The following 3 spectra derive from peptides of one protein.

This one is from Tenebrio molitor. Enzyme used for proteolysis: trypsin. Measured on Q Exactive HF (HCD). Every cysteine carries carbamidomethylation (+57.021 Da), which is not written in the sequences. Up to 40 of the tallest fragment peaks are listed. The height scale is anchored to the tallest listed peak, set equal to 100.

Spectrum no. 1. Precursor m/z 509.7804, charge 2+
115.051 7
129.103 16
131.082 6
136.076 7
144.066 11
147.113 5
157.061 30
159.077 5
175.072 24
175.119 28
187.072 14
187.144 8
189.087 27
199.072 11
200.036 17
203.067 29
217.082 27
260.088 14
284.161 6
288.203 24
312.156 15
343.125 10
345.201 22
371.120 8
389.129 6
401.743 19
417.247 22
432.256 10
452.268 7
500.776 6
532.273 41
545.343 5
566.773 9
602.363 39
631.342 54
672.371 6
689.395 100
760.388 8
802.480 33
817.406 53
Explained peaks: 175.119 [y1]; 432.256 [y3]; 545.343 [y4]; 602.363 [y5]; 689.395 [y6]; 345.201 [y6++]; 802.480 [y7]; 401.743 [y7++]; 452.268 [y8++]; 217.082 [b2]; 672.371 [y6-NH3]; 199.072 [b2-H2O]; 312.156 [b3-H2O]; 189.087 [a2]; 500.776 [precursor-H2O++]
Matches:
1. DTLSGLKER (very high, 99%)
Probable co-eluting peptide: SDGEVDEIR (2+, m/z 510.24): 203.067 [b2]; 260.088 [b3]; 288.203 [y2]; 389.129 [b4]; 417.247 [y3]; 532.273 [y4]; 631.342 [y5]; 760.388 [y6]; 817.406 [y7]

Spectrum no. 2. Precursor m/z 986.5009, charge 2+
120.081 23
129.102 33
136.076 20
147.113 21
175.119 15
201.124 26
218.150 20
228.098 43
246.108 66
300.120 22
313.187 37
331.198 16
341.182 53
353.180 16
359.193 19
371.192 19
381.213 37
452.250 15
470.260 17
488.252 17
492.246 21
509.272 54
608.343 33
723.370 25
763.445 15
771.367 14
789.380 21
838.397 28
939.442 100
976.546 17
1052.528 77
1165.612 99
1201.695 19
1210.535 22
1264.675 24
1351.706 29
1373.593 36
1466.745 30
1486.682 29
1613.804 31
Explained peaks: 147.113 [y1]; 218.150 [y2]; 381.213 [y3]; 509.272 [y4]; 608.343 [y5]; 723.370 [y6]; 838.397 [y7]; 939.442 [y8]; 1052.528 [y9]; 1165.612 [y10]; 1264.675 [y11]; 1351.706 [y12]; 1466.745 [y13]; 1613.804 [y14]; 246.108 [b3]; 359.193 [b4]; 129.102 [y1-H2O]; 201.124 [y2-NH3]; 492.246 [y4-NH3]; 228.098 [b3-H2O]; 341.182 [b4-H2O]; 488.252 [b5-H2O]; 789.380 [b8-H2O]; 331.198 [a4]; 120.081 [imm F]; 136.076 [imm Y]
Matches:
1. SGTIFDSVLITDDVQYAK (very high, 99%)

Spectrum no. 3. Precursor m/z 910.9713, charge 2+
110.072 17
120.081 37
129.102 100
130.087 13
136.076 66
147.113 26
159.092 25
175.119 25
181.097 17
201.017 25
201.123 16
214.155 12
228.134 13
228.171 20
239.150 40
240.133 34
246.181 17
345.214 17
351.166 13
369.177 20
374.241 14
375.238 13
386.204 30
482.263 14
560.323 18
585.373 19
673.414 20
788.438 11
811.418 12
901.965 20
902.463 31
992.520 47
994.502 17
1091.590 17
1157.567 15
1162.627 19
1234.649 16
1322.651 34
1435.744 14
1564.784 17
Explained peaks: 147.113 [y1]; 246.181 [y2]; 374.241 [y3]; 560.323 [y4]; 788.438 [y6]; 992.520 [y8]; 1091.590 [y9]; 1162.627 [y10]; 1322.651 [y11]; 1435.744 [y12]; 1564.784 [y13]; 386.204 [b3]; 129.102 [y1-H2O]; 130.087 [y1-NH3]; 228.171 [y2-H2O]; 239.150 [b2-H2O]; 240.133 [b2-NH3]; 369.177 [b3-NH3]; 482.263 [b4-NH3]; 811.418 [b7-H2O]; 901.965 [precursor-H2O++]; 902.463 [precursor-NH3++]; 228.134 [internal-QV]; 120.081 [imm F]; 159.092 [imm W]
Matches:
1. QKEICAVGFDLWQVK (very high, 99%)

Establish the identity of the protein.
Vesicle-fusing ATPase (GEV33_010984, A0A8J6HBT9).

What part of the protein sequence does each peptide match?
QKEICAVGFDLWQVK (308-322), SGTIFDSVLITDDVQYAK (323-340), DTLSGLKER (341-349).

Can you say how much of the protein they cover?
4% of the sequence (42 out of 942 residues).